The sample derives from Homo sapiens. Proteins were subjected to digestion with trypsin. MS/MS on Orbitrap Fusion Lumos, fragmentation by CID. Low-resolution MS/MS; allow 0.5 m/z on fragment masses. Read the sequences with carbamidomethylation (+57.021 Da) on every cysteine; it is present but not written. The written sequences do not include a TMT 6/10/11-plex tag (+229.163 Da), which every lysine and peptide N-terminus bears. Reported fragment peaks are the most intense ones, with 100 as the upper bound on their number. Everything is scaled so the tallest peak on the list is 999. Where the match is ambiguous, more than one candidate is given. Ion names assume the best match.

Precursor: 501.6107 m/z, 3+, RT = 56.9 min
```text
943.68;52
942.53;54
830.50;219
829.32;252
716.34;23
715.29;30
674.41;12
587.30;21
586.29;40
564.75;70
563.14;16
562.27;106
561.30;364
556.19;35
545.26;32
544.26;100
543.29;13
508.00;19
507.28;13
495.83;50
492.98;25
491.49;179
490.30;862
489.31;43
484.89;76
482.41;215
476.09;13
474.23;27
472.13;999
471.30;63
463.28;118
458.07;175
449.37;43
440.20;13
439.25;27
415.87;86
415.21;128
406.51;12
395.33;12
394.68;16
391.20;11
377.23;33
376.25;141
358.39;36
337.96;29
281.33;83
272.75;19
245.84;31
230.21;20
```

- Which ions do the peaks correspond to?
  y7: 829.32
y7(2+): 415.21
y8 +L: 942.53
y8(2+): 472.13
b2 +ME: 490.30
b3 +A: 561.30
b3(2+): 281.33
b8(2+) or b3-NH3: 544.26
parent-H2O(3+): 495.83
b2 M+1: 491.49
b3 M+1: 562.27

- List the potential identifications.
  MEALLEGIQNR, 85% or anything else, 15%

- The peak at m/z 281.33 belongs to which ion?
  The ion b3(2+) accounts for m/z 281.33: the first 3 residues (MEA), charge 2+.

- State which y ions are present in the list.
  y7 and y8.